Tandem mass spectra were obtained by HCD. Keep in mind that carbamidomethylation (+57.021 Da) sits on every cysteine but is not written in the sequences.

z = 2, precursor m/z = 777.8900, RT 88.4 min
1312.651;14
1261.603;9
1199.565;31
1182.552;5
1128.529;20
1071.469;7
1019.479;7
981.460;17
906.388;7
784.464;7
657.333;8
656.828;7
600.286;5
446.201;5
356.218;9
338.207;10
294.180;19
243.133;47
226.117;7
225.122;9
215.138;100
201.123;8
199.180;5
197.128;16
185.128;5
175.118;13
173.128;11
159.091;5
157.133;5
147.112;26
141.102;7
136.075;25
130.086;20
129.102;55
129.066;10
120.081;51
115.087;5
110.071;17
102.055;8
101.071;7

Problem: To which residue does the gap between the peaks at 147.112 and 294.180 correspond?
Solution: The gap equals 147.068 and corresponds to phenylalanine (F), which has a residue mass of 147.068.

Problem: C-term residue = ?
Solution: Lysine, symbol K.

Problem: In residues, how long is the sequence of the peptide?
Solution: The peptide has 13 residues.

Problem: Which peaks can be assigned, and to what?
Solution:
ion	m/z
a1	102.055
imm(F)	120.081
y1-H2O	129.102
y1-NH3	130.086
y1	147.112
IA-CO internal	157.133
IA internal	185.128
a2	215.138
b2-H2O	225.122
b2	243.133
y2	294.180
b3-H2O	338.207
b3	356.218
y10 2+	600.286
y11 2+	656.828
y11 2+ 13C	657.333
y8	981.460
y9	1128.529
y10	1199.565
b11	1261.603
y11	1312.651

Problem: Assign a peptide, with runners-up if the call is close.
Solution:
  EIIAFSDRAEEFK, probable